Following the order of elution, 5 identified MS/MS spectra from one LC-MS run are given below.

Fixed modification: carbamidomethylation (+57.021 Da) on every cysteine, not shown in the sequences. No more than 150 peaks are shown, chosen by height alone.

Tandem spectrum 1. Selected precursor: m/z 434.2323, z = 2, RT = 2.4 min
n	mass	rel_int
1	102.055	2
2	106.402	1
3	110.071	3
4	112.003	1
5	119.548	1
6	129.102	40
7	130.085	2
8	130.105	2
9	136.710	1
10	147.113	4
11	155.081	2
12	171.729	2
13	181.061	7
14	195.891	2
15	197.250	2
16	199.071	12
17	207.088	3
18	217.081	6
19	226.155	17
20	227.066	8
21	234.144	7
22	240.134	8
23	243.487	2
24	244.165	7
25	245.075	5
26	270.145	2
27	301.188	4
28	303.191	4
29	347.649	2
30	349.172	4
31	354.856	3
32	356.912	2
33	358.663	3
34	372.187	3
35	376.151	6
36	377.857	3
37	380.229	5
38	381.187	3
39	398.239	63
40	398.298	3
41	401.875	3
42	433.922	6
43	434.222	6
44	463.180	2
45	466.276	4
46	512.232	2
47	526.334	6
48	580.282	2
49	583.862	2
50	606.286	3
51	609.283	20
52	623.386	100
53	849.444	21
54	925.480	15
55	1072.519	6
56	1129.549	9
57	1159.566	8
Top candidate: EDPKPGPK
Confidence: almost certain
PTMs: none; Calculated mass: 866.4498 Da
Fragment annotation:
y1 +K	147.113
y2 +P	244.165
y3 +G	301.188
y4 +P	398.239
y5 +K	526.334
y6 +P	623.386
b2 +ED	245.075
y1-H2O	129.102
y1-NH3	130.085
y2-H2O	226.155
y4-H2O	380.229
b2-H2O	227.066
b6-H2O	606.286
a1	102.055
a2	217.081
int. PG	155.081
y1-H2O 13C	130.105

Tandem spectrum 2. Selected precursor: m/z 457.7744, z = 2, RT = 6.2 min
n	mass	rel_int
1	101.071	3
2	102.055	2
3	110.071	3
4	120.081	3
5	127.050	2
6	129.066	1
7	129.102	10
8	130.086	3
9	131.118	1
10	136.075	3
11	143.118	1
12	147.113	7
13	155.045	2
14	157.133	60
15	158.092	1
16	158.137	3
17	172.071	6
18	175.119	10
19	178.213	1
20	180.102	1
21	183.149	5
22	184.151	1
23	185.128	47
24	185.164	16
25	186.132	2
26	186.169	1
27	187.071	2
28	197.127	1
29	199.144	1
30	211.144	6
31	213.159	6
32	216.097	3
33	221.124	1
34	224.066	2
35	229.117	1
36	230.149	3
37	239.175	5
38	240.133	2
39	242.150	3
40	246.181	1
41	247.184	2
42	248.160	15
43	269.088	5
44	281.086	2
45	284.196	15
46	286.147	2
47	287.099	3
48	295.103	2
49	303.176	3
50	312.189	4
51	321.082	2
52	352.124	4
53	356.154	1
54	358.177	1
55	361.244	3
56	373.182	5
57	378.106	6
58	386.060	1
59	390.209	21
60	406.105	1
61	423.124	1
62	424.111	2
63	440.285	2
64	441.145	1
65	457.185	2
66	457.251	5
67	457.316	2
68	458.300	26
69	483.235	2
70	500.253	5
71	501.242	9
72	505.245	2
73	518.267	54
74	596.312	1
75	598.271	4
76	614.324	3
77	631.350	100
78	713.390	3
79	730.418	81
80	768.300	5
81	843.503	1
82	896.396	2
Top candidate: ALVLQSQR
Confidence: almost certain
PTMs: none; Calculated mass: 913.5345 Da
Fragment annotation:
y1 +R	175.119
y2 +Q	303.176
y3 +S	390.209
y4 +Q	518.267
y5 +L	631.350
y6 +V	730.418
y7 +L	843.503
b2 +AL	185.128
b3 +V	284.196
y1-NH3	158.092
y2-NH3	286.147
y3-NH3	373.182
y4-H2O	500.253
y4-NH3	501.242
y5-NH3	614.324
y6-NH3	713.390
a2	157.133
int. LV-CO	185.164
int. LV	213.159
int. QS	216.097
int. LQ	242.150
Q immonium	101.071
a2 13C	158.137
b2 13C	186.132
int. LV-CO 13C	186.169

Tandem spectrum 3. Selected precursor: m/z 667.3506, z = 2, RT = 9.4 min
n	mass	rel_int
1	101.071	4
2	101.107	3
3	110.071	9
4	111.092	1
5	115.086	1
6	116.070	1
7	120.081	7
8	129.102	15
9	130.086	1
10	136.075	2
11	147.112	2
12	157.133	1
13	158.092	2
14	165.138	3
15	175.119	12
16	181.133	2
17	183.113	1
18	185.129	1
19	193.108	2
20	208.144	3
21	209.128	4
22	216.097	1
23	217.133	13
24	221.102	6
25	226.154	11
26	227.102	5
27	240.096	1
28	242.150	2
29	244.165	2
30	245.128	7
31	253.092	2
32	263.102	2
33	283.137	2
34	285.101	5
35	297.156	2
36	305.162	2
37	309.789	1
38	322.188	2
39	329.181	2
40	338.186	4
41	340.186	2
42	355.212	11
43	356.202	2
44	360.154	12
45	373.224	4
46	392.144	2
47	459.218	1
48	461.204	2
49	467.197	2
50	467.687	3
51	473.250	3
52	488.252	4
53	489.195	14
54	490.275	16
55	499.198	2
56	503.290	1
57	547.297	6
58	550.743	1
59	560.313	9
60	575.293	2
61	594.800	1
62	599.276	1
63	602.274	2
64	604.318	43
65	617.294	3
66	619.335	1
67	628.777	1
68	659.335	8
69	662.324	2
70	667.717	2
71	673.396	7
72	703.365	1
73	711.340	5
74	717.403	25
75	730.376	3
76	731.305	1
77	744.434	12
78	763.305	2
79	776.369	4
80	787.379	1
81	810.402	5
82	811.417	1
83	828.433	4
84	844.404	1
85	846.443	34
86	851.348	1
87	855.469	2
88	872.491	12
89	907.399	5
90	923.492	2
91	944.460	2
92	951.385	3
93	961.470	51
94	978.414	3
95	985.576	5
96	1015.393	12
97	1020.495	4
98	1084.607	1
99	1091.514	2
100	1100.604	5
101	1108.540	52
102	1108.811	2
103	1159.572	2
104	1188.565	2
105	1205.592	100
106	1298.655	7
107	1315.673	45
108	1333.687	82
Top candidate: KPFDEIGGPAFR
Confidence: almost certain
PTMs: none; Calculated mass: 1332.6826 Da
Fragment annotation:
y1 +R	175.119
y2 +F	322.188
y4 +PA	490.275
y5 +G	547.297
y6 +G	604.318
y7 +I	717.403
y8 +E	846.443
y9 +D	961.470
y10 +F	1108.540
y11 +P	1205.592
b2 +KP	226.154
b3 +F	373.224
b4 +D	488.252
b5 +E	617.294
b6 +I	730.376
b11	1159.572
y1-NH3	158.092
y2-NH3	305.162
y4-NH3	473.250
y8-H2O	828.433
y10-NH3	1091.514
y11-NH3	1188.565
b2-H2O	208.144
b2-NH3	209.128
b3-H2O	355.212
b5-H2O	599.276
a1	101.107
precursor	1333.687
int. PF-CO	217.133
int. PF	245.128
int. FD	263.102
int. GGPA	283.137
int. PFD	360.154
int. FDE	392.144
int. PFDE	489.195
F immonium	120.081

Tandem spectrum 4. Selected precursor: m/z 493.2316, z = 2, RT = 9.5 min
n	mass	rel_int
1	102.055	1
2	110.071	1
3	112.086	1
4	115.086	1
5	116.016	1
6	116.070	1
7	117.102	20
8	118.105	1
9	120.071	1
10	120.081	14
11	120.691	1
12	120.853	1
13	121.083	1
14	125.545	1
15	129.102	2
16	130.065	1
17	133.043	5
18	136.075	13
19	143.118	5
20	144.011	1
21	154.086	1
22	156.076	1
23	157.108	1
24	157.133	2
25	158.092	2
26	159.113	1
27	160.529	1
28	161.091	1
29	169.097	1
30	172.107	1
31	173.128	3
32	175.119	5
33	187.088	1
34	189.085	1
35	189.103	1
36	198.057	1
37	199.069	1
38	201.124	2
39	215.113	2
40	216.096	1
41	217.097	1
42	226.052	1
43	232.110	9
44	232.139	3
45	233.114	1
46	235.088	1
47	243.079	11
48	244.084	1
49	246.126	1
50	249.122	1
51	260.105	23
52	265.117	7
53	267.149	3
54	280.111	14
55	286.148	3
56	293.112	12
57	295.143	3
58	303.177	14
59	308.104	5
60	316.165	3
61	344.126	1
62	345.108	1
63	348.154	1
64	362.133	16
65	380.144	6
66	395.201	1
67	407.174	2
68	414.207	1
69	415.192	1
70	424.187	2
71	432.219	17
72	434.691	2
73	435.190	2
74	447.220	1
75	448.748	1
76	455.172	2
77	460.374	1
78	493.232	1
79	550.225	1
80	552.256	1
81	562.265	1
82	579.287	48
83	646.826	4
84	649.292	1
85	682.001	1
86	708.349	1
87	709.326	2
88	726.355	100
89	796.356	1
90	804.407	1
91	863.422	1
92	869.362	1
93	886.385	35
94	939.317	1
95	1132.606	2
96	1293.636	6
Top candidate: VCFFEAGR
Confidence: almost certain
PTMs: only the fixed ones; Calculated mass: 984.4487 Da
Fragment annotation:
y1 +R	175.119
y2 +G	232.139
y3 +A	303.177
y4 +E	432.219
y5 +F	579.287
y6 +F	726.355
y7 +C	886.385
b2 +VC	260.105
b3 +F	407.174
y1-H2O	157.108
y1-NH3	158.092
y2-NH3	215.113
y3-NH3	286.148
y4-H2O	414.207
y4-NH3	415.192
y5-NH3	562.265
y6-H2O	708.349
y6-NH3	709.326
y7-NH3	869.362
y7-H2O(2+)	434.691
a2	232.110
precursor(2+)	493.232
int. FF-CO	267.149
int. CF-CO	280.111
int. FF	295.143
int. CF	308.104
int. FEA	348.154
int. FFE	424.187
int. CFF	455.172
E immonium	102.055
R-NH3 immonium	112.086
F immonium	120.081
C(cam) immonium	133.043
F immonium 13C	121.083
a2 13C	233.114
y7-H2O(2+) 13C	435.190

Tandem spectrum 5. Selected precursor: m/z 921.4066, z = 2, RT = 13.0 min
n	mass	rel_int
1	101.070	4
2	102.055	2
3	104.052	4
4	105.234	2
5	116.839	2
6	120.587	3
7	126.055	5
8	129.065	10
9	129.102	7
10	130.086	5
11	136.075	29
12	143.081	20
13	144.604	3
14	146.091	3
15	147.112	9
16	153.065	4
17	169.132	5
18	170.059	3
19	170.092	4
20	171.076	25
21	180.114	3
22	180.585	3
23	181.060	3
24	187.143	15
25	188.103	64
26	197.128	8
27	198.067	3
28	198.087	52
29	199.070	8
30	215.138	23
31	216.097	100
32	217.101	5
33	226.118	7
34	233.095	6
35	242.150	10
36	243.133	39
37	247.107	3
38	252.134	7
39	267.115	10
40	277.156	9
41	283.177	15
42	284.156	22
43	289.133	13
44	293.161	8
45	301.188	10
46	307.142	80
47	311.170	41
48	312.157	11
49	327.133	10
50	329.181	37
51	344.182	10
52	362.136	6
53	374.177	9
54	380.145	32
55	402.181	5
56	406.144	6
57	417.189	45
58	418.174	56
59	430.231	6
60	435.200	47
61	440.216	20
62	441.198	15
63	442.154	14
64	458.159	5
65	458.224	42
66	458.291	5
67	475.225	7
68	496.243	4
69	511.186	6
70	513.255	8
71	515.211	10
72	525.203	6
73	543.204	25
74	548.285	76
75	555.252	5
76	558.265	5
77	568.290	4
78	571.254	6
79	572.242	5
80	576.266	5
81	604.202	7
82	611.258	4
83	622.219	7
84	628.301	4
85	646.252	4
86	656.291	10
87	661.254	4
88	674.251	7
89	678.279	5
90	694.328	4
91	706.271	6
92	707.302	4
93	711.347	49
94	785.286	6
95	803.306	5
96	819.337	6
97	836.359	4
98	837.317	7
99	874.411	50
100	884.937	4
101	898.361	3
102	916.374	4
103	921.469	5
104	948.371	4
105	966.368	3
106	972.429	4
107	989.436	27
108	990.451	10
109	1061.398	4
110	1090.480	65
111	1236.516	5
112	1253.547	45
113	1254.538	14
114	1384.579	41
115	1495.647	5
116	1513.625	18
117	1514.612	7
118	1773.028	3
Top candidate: NTLEMYTDYYLQCK
Confidence: almost certain
PTMs: only the fixed ones; Calculated mass: 1840.8012 Da
Fragment annotation:
y1 +K	147.112
y2 +C	307.142
y3 +Q	435.200
y4 +L	548.285
y5 +Y	711.347
y6 +Y	874.411
y7 +D	989.436
y8 +T	1090.480
y9 +Y	1253.547
y10 +M	1384.579
y11 +E	1513.625
b2 +NT	216.097
b3 +L	329.181
b4 +E	458.224
y1-H2O	129.102
y1-NH3	130.086
y2-H2O	289.133
y3-H2O	417.189
y3-NH3	418.174
y9-NH3	1236.516
b2-H2O	198.087
b2-NH3	199.070
b3-H2O	311.170
b3-NH3	312.157
b4-H2O	440.216
b4-NH3	441.198
b5-H2O	571.254
b5-NH3	572.242
a2	188.103
a3	301.188
a4	430.231
int. TL-CO	187.143
int. TL-H2O	197.128
int. TL	215.138
int. LQ	242.150
int. LE	243.133
int. YL	277.156
int. YY	327.133
int. TLE	344.182
int. YTD-H2O	362.136
int. YTD	380.145
int. LQC	402.181
int. MYTD	511.186
int. EMYT	525.203
int. YTDY	543.204
Q immonium	101.070
E immonium	102.055
M immonium	104.052
Y immonium	136.075
b2 13C	217.101

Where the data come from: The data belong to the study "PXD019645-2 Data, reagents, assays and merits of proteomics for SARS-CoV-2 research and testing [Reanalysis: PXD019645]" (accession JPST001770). The peptides result from digestion with trypsin. For these measurements the instrument was Orbitrap Fusion Lumos.